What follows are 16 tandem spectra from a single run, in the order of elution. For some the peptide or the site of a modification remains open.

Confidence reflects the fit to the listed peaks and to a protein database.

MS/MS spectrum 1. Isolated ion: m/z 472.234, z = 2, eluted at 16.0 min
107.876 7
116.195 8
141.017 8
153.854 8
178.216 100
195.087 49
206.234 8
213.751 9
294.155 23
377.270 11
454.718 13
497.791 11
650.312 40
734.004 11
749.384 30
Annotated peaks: y6 at 650.312, y7 +V at 749.384, b2 +GH at 195.087, b3 +V at 294.155
Possible identities:
#1 GHVSHGHGR (90%)
Theoretical neutral mass: 942.4532 Da; Matched intensity: 43%; Order not fixed by the main ion series: G1-H2, S4-R9

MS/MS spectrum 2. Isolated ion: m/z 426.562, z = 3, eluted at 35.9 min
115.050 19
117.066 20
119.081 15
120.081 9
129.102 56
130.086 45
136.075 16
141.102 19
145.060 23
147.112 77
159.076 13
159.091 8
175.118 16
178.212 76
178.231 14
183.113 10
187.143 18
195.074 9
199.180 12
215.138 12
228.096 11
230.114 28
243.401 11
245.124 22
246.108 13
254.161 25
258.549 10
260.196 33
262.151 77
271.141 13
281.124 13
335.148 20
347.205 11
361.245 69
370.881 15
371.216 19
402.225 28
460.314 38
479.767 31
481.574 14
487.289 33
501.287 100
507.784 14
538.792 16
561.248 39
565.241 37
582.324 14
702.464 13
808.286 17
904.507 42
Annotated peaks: y1 +K at 147.112, y2 +L at 260.196, y3 +T at 361.245, y4 +V at 460.314, y7 +SDK(gg) at 904.507, b2 +SG at 145.060, b3 +T at 246.108, y1-H2O at 129.102, y1-NH3 at 130.086, y8-H2O 2+ at 507.784, b3-H2O at 228.096, a2 at 117.066
Possible identities:
#1 SGTQSDK(gg)VTLK (99%)
Theoretical neutral mass: 1276.6623 Da; Matched intensity: 34%; Order not fixed by the main ion series: S1-G2, S5-K7

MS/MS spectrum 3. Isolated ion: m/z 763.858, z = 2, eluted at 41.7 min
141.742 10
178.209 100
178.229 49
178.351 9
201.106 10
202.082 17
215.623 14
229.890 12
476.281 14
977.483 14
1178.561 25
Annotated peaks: y3 +K(gg)SK at 476.281, y8 at 977.483, y10 +SN at 1178.561, b2 +SN at 202.082
Possible identities:
#1 SNFSNSADDIK(gg)SK (80%)
#2 SNFSNSADDIKSK(gg) (5%)

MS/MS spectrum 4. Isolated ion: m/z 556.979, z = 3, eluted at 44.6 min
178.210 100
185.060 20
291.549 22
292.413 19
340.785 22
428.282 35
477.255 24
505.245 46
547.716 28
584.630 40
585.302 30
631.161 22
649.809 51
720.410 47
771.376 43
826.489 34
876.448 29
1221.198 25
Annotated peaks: y4 at 505.245, y12 2+ at 720.410
Possible identities:
#1 TQARPVGVK(gg)IPTC(cam)K (60%)
#2 something else (40%)

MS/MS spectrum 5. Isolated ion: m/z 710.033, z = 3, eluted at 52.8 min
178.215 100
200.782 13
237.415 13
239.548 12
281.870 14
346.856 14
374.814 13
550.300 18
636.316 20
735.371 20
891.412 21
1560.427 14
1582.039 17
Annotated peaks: y6 at 636.316, y7 +V at 735.371, b9 2+ at 550.300
Possible identities:
#1 K(gg)GVKIDKTDYMVGSYGPR (25%)
#2 KGVKIDK(gg)TDYMVGSYGPR (15%)
#3 KGVK(gg)IDKTDYMVGSYGPR (15%)
#4 something else (45%)

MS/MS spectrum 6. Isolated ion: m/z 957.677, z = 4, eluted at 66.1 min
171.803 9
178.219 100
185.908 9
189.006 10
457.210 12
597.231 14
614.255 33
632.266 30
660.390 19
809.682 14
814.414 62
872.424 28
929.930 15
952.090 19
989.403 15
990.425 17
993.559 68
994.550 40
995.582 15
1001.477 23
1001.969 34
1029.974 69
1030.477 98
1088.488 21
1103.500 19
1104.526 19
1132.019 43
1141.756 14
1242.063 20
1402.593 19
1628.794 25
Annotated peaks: y5 at 660.390, y8 +PHV at 993.559, y14 2+ at 814.414, y18 2+ at 1001.477, y19 2+ +G at 1029.974, y20 2+ +F at 1103.500, y21 2+ +G at 1132.019, y23 2+ +GY at 1242.063, b7 at 632.266, b10 +PME at 989.403, b11 +V at 1088.488, b14 +QEG at 1402.593, b7-H2O at 614.255, PMEV internal at 457.210, y19 2+ 13C at 1030.477
Possible identities:
#1 QGSGSSQPMEVQEGYGFGSGDDPYSSAEPHVSGVK(gg)R (90%)
Theoretical neutral mass: 3826.6765 Da; Matched intensity: 59%; Order not fixed by the main ion series: Q1-Q7, P8-E10, Q12-E13, S19-D22, P23-E28, P29-V31, S32-R36

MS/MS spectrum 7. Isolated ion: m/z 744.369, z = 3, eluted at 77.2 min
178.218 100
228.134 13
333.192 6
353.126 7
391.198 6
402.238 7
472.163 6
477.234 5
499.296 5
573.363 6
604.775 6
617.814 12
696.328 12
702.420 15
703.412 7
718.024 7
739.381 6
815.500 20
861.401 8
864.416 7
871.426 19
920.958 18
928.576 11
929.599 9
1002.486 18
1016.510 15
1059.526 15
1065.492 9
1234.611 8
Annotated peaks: y2 +WK at 333.192, y12 2+ at 871.426, y13 2+ +V at 920.958, y14 2+ +Y at 1002.486, y15 2+ +N at 1059.526, b2 +LN at 228.134, b3 +Y at 391.198
Possible identities:
#1 LNYVK(gg)EELHQLQC(cam)EWK (90%)
Theoretical neutral mass: 2230.0841 Da; Matched intensity: 25%; Order not fixed by the main ion series: K5-E14, W15-K16

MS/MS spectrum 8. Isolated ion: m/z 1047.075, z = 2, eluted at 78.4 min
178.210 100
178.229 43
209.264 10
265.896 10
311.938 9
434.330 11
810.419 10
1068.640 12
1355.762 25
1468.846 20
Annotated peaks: y8 at 1068.640, y11 +ASE at 1355.762, y12 +L at 1468.846
Possible identities:
#1 KYDAFLASESLIK(gg)QIPR (60%)
#2 something else (40%)

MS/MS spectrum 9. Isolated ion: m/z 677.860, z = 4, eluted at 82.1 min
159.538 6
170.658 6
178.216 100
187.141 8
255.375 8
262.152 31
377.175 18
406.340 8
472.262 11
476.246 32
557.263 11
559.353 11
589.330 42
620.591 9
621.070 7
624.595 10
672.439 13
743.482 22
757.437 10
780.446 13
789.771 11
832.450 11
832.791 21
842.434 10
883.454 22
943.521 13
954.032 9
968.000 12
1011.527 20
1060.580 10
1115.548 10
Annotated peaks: y2 +SR at 262.152, y3 +D at 377.175, y4 +V at 476.246, y5 +L at 589.330, y9 at 943.521, y9 2+ at 472.262, b10 at 1115.548, b16 2+ at 883.454
Possible identities:
#1 YQGK(gg)ADAPVALVVHMAPASVLVDSR (90%)
Theoretical neutral mass: 2707.4116 Da; Matched intensity: 34%; Order not fixed by the main ion series: Y1-A10, L11-A16, P17-V20, S24-R25

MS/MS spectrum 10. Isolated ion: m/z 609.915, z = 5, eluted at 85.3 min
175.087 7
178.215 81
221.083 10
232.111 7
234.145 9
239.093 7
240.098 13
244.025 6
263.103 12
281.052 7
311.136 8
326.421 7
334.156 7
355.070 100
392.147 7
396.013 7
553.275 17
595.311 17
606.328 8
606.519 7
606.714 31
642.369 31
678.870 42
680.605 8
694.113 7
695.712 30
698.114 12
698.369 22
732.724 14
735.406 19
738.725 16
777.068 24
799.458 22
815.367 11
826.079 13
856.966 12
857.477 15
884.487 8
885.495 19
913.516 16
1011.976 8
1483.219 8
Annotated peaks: y2 +SK at 234.145, y12 2+ at 678.870, y13 2+ +L at 735.406, y14 2+ +K at 799.458, y15 2+ +D at 856.966, y16 2+ +L at 913.516, y17 3+ +V at 642.369, y18 3+ +C(cam) at 695.712, y19 3+ +E at 738.725, y20 3+ +D at 777.068, y21 3+ +F at 826.079, b2-NH3 at 240.098, b3-NH3 at 311.136, b4-NH3 at 553.275, b6-NH3 at 815.367, p-NH3 5+ at 606.519, FDE internal at 392.147
Possible identities:
#1 QQAK(gg)FDEC(cam)VLDKLGWVRPDLGELSK (90%)
Theoretical neutral mass: 3044.5390 Da; Matched intensity: 41%; Order not fixed by the main ion series: Q1-K4, G14-L23, S24-K25

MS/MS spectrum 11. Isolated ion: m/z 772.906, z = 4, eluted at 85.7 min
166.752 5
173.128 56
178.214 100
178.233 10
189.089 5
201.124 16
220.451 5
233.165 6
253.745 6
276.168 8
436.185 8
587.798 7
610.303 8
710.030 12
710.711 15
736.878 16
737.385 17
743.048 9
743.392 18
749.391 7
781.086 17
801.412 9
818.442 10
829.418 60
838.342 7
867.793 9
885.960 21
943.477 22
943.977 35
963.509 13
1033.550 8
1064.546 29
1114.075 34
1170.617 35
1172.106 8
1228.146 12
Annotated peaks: y2 +TR at 276.168, y10 2+ at 587.798, y13 2+ +GIQ at 736.878, y15 2+ +GQ at 829.418, y16 2+ +L at 885.960, y17 2+ +D at 943.477, y18 2+ +K(gg) at 1064.546, y18 3+ at 710.030, y19 2+ +V at 1114.075, y19 3+ at 743.048, y20 2+ +L at 1170.617, y21 3+ +I at 818.442, y25 3+ at 963.509, b2 +SL at 201.124, b7 at 749.391, a2 at 173.128, SSNF internal at 436.185, y13 2+ 13C at 737.385, y17 2+ 13C at 943.977
Possible identities:
#1 SLSSNFILVK(gg)DLGQGIQNSVTDRPETR (90%)
Theoretical neutral mass: 3087.5949 Da; Matched intensity: 63%; Order not fixed by the main ion series: S1-L2, S3-F6, G13-Q14, G15-Q17, N18-E25, T26-R27

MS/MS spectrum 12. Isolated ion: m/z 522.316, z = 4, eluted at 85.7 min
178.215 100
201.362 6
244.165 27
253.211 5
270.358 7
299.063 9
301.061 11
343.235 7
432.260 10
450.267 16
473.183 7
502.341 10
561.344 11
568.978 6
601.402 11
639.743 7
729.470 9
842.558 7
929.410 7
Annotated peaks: y2 +PK at 244.165, y3 +V at 343.235, y5 +FA at 561.344, b4 at 502.341, b5 +V at 601.402, b6 +Q at 729.470, b7 +L at 842.558
Possible identities:
#1 KLFLVQLQEK(gg)ALFAVPK (90%)
Theoretical neutral mass: 2085.2350 Da; Matched intensity: 30%; Order not fixed by the main ion series: K1-L4, Q8-L12, F13-A14, P16-K17

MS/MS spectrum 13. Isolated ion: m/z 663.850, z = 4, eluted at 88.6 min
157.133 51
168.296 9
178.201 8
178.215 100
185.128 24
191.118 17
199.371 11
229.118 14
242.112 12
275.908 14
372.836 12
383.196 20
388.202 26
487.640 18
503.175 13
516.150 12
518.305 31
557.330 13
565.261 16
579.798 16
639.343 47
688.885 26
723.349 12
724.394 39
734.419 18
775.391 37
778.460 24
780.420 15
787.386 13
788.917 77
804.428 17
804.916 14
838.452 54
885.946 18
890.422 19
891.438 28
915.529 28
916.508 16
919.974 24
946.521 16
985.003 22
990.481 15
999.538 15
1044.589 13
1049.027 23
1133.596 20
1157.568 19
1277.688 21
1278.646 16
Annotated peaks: y3 +K(gg)TR at 518.305, y5 +FI at 778.460, y6 +H at 915.529, y9 +SFQ at 1277.688, y9 2+ at 639.343, y10 2+ +V at 688.885, y11 2+ +A at 724.394, y12 2+ +E at 788.917, y13 2+ +V at 838.452, y14 2+ +Y at 919.974, y18 2+ at 1133.596, b2 +AI at 185.128, b6 at 557.330, a2 at 157.133, VE internal at 229.118
Possible identities:
#1 AITTGLQEYVEAVSFQHFIK(gg)TR (99%)
Theoretical neutral mass: 2651.3707 Da; Matched intensity: 43%; Order not fixed by the main ion series: A1-I2, G5-L6, Q7-E8, S14-Q16, F18-I19, K20-R22

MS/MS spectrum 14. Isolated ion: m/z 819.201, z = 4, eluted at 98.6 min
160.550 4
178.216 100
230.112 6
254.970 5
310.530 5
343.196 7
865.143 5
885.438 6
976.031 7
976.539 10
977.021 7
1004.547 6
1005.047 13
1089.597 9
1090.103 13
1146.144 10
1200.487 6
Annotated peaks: y17 2+ at 976.031, y18 2+ +G at 1004.547, y20 2+ +GI at 1089.597, y21 2+ +L at 1146.144, b2 +TQ at 230.112, b3 +I at 343.196, y17 2+ 13C at 976.539, y18 2+ 13C at 1005.047, y20 2+ 13C at 1090.103
Possible identities:
#1 TQIAPGSQTVLGIGPGPADLIDKVTGHLK(gg)LY (35%)
#2 TQIAPGSQTVLGIGPGPADLIDK(gg)VTGHLKLY (25%)
#3 something else (40%)

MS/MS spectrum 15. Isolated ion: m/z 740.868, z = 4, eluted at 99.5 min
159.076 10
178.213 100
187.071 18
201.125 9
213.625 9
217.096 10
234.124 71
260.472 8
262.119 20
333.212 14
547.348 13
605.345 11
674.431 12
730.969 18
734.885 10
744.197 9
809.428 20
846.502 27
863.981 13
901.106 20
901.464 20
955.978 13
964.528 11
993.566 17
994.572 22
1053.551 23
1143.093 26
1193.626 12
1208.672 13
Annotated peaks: y3 +SVK at 333.212, y5 +TL at 547.348, y7 +GK(gg) at 846.502, y8 +F at 993.566, y10 +SQ at 1208.672, y19 2+ at 1143.093, b2 +NF at 262.119, a2 at 234.124
Possible identities:
#1 NFGEEVDDESLKELFSQFGK(gg)TLSVK (90%)
Theoretical neutral mass: 2959.4451 Da; Matched intensity: 35%; Order not fixed by the main ion series: N1-F2, G3-V6, D7-F15, S16-Q17, G19-K20, T21-L22, S23-K25

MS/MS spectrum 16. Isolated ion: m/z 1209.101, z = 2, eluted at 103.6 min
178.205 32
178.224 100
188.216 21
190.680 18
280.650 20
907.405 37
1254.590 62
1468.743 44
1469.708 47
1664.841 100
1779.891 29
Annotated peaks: y7 at 907.405, y10 +FSL at 1254.590, y12 +TI at 1468.743, y14 +PV at 1664.841, b16-NH3 at 1779.891
Possible identities:
#1 (pyro)-QVEGK(gg)NPVTIFSLATNEMWR (60%)
#2 something else (40%)

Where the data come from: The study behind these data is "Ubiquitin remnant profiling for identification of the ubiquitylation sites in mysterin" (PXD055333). The sample under study is from Homo sapiens. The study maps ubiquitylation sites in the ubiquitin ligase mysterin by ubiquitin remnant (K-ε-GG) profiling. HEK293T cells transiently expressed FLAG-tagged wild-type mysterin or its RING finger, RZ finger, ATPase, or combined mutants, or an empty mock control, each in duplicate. Sample details: strain: HEK293T; material: cells; genotype: mysterin wild type overexpression; extract: K-ε-GG ubiquitin remnant peptide enrichment. Protein digestion was performed with trypsin. Acquisition: HCD on Orbitrap Fusion Lumos.